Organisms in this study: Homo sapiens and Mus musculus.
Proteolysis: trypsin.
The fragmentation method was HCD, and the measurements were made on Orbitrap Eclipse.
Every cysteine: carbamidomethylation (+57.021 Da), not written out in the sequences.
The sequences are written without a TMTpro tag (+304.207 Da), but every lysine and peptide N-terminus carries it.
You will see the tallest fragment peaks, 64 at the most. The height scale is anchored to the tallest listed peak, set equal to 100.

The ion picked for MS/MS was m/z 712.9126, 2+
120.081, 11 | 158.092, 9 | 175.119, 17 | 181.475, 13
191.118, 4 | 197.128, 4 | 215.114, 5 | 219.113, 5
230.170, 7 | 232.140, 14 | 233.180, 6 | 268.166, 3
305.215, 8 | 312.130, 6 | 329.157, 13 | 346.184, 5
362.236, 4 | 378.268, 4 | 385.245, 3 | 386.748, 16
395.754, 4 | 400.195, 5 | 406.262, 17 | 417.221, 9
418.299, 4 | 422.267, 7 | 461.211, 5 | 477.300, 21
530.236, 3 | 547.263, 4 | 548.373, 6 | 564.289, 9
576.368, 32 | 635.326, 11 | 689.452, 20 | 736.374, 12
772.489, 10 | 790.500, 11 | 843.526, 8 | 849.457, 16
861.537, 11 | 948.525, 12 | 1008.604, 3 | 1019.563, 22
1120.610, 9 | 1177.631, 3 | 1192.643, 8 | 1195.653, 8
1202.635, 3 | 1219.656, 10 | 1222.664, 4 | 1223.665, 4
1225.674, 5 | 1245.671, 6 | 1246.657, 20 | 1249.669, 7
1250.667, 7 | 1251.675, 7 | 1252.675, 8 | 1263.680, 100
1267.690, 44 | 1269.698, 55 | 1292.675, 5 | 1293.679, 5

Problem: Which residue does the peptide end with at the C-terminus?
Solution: It is arginine (R).

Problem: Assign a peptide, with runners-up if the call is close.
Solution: TAVLTAFANGR
How sure: 99%
Competing matches: none close

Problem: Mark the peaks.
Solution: F immonium (120.081) | y1-NH3+ (158.092) | y1+ (175.119) | internal-AF-CO (191.118) | y2-NH3+ (215.114) | internal-AF (219.113) | y2+ (232.140) | cleaved tag (305.215) | y3-NH3+ (329.157) | y3+ (346.184) | a1+ (378.268) | internal-AVLT (385.245) | y4-NH3+ (400.195) | b1+ (406.262) | y4+ (417.221) | b2+ (477.300) | y5-NH3+ (547.263) | a3+ (548.373) | y5+ (564.289) | b3+ (576.368) | y6+ (635.326) | b4+ (689.452) | y7+ (736.374) | b5-H2O+ (772.489) | b5+ (790.500) | b6-H2O+ (843.526) | y8+ (849.457) | b6+ (861.537) | y9+ (948.525) | b7+ (1008.604) | y10+ (1019.563)

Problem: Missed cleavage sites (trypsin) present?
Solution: No missed cleavages.

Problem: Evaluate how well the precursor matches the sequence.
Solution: By calculation the m/z is 712.9127, which means an error of -0.1 ppm.